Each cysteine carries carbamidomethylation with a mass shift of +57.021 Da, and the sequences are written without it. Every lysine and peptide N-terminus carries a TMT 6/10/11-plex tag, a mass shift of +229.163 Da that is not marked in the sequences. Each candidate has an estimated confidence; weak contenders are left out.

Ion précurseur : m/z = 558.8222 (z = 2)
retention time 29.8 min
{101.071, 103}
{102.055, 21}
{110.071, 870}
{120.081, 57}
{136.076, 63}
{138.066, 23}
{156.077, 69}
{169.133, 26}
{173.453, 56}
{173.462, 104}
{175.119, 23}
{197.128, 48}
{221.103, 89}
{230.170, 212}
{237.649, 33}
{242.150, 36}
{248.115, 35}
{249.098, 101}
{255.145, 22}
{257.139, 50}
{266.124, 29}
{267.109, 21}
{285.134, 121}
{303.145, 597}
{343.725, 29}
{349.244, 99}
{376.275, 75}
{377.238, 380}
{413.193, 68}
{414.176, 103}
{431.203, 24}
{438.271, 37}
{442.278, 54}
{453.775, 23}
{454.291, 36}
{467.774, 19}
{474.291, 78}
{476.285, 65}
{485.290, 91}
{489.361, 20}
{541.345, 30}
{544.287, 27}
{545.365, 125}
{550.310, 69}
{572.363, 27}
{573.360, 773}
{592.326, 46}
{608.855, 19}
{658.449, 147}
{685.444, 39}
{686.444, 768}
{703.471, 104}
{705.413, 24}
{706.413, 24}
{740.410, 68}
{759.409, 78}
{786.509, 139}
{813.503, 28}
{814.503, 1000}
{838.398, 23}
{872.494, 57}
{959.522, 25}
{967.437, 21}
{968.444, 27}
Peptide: FPVIQHF
How sure: firm, 99%
Lower-ranked matches: -
Modified residues: only the fixed ones
Calculated mass: 1115.6331 Da
Error: -2.9 ppm
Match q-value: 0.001
From protein: Serine/threonine-protein phosphatase 2A activator (PTPA, Q15257)
Position in protein: 338-344
Taxon: Homo sapiens
Observed mass: 1115.630 Da
Peak assignments:
  101.07 imm. Q
  110.07 imm. H
  120.08 imm. F
  169.13 int PV-CO
  197.13 int PV
  230.17 intact tag
  242.15 int IQ
  266.12 int QH
  285.13 y2-H2O
  303.15 y2
  349.24 a1
  377.24 b1
  413.19 y3-H2O
  414.18 y3-NH3
  431.20 y3
  438.27 int PVIQ
  467.77 b6-NH3^2
  474.29 b2
  476.29 b6^2
  544.29 y4
  545.37 a3
  550.31 p-NH3^2
  573.36 b3
  658.45 a4
  686.44 b4
  740.41 y6
  786.51 a5
  814.50 b5

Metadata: Sample: Homo sapiens. Recorded for this sample: material: sperm from semen; clinical group: normal. The proteins underwent trypsin digestion. Which instrument and fragmentation? Orbitrap Fusion and HCD.